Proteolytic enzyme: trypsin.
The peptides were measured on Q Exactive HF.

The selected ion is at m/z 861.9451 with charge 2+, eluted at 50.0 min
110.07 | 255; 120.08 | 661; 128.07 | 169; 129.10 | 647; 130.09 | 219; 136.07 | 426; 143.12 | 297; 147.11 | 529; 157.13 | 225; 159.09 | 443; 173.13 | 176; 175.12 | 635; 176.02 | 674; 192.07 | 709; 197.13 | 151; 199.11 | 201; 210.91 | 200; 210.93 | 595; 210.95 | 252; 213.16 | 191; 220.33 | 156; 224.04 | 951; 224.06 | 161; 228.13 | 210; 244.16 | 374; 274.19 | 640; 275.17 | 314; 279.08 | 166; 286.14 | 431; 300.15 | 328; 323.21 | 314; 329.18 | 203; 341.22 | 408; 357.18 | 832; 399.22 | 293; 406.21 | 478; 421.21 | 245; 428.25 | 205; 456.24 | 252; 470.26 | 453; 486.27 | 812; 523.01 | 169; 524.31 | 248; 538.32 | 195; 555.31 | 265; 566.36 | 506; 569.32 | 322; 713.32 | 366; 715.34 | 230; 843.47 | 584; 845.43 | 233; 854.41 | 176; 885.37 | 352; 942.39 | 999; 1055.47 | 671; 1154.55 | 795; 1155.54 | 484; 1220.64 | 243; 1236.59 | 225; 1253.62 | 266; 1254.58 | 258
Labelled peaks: 147.11 -> y1; 275.17 -> y3; 406.21 -> y4; 713.32 -> y7; 885.37 -> y9; 942.39 -> y10; 1055.47 -> y11; 1154.55 -> y12; 1253.62 -> y13; 286.14 -> b3; 357.18 -> b4; 470.26 -> b5; 569.32 -> b6; 129.10 -> y1-H2O; 130.09 -> y1-NH3; 1236.59 -> y13-NH3; 143.12 -> a2; 329.18 -> a4; 228.13 -> int IGG; 300.15 -> int IDA; 399.22 -> int DALV; 136.07 -> immonium Y
Match: GIDALVVIGGDGSYMGAK (confidence 90%)
Precursor error: +5.7 ppm
Matched intensity: 41%
Bond coverage: 11 of 17
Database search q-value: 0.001
Measured neutral mass: 1721.876 Da
Order not shown by the fragments: G1-D3, G10-D11, G12-Y14, G16-A17